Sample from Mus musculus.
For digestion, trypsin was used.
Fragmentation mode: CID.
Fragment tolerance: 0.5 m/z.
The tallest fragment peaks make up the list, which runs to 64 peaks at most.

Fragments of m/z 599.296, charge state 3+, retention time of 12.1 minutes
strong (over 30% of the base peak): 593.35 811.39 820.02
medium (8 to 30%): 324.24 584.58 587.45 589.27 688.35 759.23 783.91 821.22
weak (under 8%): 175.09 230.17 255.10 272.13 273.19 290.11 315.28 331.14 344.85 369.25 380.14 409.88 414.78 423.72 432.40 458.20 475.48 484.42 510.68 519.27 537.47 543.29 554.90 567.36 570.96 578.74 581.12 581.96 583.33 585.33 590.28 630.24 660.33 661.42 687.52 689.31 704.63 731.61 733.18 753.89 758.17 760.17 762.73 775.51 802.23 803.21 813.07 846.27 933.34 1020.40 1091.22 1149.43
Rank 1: (tmt)-TGSGGVASSSESNRDR (secure, 99%)
Modifications: a TMT 6/10/11-plex tag on the N-terminus
Calculated mass: 1794.8659 Da
Share of listed intensity explained: 59%
Backbone bonds with an ion: 10 of 15
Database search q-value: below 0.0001
Source protein: Splicing factor 3A subunit 2 (Sf3a2, Q62203)
Position in protein: 11-26
Organism: Mus musculus
Matched peaks: 175.09 -> y1+, 324.24 -> y5++, 414.78 -> b8-H2O++, 423.72 -> b8++, 519.27 -> y9++, 589.27 -> b5+, 590.28 -> b5+ M+1, 593.35 -> parent-H2O+++, 630.24 -> y5-NH3+, 660.33 -> a6+, 688.35 -> b6+, 689.31 -> b6+ M+1, 733.18 -> y15++, 753.89 -> b14++, 759.23 -> b7+ or y6-NH3+, 811.39 -> b15++, 933.34 -> b9+, 1020.40 -> b10+, 1149.43 -> b11+